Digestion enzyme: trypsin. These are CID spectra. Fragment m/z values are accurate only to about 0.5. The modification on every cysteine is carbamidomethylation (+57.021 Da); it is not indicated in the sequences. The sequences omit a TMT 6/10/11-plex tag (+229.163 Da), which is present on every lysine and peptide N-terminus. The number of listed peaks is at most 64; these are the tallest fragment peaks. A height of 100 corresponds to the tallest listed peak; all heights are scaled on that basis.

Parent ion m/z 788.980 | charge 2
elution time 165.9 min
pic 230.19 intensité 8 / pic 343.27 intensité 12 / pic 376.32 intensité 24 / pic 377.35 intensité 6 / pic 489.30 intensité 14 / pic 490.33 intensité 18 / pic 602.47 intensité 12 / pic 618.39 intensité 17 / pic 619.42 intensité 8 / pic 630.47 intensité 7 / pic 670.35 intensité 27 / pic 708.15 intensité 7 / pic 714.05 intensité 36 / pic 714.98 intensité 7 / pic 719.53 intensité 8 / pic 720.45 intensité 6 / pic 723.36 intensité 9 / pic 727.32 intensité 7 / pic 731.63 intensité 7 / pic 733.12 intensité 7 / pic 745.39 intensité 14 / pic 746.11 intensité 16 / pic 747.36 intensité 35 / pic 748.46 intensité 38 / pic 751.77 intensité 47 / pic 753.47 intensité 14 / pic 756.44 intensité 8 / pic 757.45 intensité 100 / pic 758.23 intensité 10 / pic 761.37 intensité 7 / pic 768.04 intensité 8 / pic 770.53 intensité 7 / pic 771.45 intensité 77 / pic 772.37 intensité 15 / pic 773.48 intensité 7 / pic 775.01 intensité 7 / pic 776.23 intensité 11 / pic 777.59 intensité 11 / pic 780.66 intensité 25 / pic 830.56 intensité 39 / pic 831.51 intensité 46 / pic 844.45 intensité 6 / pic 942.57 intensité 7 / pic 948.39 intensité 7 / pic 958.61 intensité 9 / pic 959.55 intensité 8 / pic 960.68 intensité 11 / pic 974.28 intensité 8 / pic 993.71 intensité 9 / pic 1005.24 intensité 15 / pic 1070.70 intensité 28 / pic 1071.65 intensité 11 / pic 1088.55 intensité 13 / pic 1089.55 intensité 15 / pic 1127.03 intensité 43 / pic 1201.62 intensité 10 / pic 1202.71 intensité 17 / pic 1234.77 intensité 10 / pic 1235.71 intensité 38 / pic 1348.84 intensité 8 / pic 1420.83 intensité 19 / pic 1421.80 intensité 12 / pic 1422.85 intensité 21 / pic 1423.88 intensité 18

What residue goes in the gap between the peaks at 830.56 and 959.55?
Here the gap is 128.99, a match for glutamate (E) with its residue mass of 129.04.

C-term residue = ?
K, that is, lysine.

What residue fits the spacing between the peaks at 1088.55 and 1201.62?
The observed gap, 113.07, agrees with the residue mass of leucine or isoleucine (L/I), 113.08.

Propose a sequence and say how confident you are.
  LFQEPLMLK, 0.99

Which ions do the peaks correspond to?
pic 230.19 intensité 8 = n/a / pic 343.27 intensité 12 = b1 / pic 376.32 intensité 24 = y1 / pic 377.35 intensité 6 = y1 isotope / pic 489.30 intensité 14 = y2 / pic 490.33 intensité 18 = b2 / pic 602.47 intensité 12 = y3-H2O / pic 618.39 intensité 17 = b3 / pic 619.42 intensité 8 = b3 isotope / pic 630.47 intensité 7 = n/a / pic 670.35 intensité 27 = n/a / pic 708.15 intensité 7 = n/a / pic 714.05 intensité 36 = n/a / pic 714.98 intensité 7 = n/a / pic 719.53 intensité 8 = n/a / pic 720.45 intensité 6 = n/a / pic 723.36 intensité 9 = n/a / pic 727.32 intensité 7 = n/a / pic 731.63 intensité 7 = n/a / pic 733.12 intensité 7 = n/a / pic 745.39 intensité 14 = n/a / pic 746.11 intensité 16 = n/a / pic 747.36 intensité 35 = b4 / pic 748.46 intensité 38 = n/a / pic 751.77 intensité 47 = n/a / pic 753.47 intensité 14 = n/a / pic 756.44 intensité 8 = n/a / pic 757.45 intensité 100 = n/a / pic 758.23 intensité 10 = n/a / pic 761.37 intensité 7 = n/a / pic 768.04 intensité 8 = n/a / pic 770.53 intensité 7 = n/a / pic 771.45 intensité 77 = n/a / pic 772.37 intensité 15 = n/a / pic 773.48 intensité 7 = n/a / pic 775.01 intensité 7 = n/a / pic 776.23 intensité 11 = n/a / pic 777.59 intensité 11 = n/a / pic 780.66 intensité 25 = n/a / pic 830.56 intensité 39 = y5 / pic 831.51 intensité 46 = n/a / pic 844.45 intensité 6 = b5 / pic 942.57 intensité 7 = y6-NH3 / pic 948.39 intensité 7 = n/a / pic 958.61 intensité 9 = n/a / pic 959.55 intensité 8 = y6 / pic 960.68 intensité 11 = n/a / pic 974.28 intensité 8 = n/a / pic 993.71 intensité 9 = n/a / pic 1005.24 intensité 15 = n/a / pic 1070.70 intensité 28 = y7-NH3 or b7-H2O / pic 1071.65 intensité 11 = n/a / pic 1088.55 intensité 13 = b7 / pic 1089.55 intensité 15 = n/a / pic 1127.03 intensité 43 = n/a / pic 1201.62 intensité 10 = b8 / pic 1202.71 intensité 17 = n/a / pic 1234.77 intensité 10 = y8 / pic 1235.71 intensité 38 = n/a / pic 1348.84 intensité 8 = n/a / pic 1420.83 intensité 19 = n/a / pic 1421.80 intensité 12 = n/a / pic 1422.85 intensité 21 = n/a / pic 1423.88 intensité 18 = n/a

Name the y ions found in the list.
y1, y2, y5, y6 and y8.

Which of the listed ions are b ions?
b1, b2, b3, b4, b5, b7 and b8.

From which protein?
Procathepsin L (Ctsl, P06797), residues 105 to 113.

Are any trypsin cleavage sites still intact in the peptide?
None present.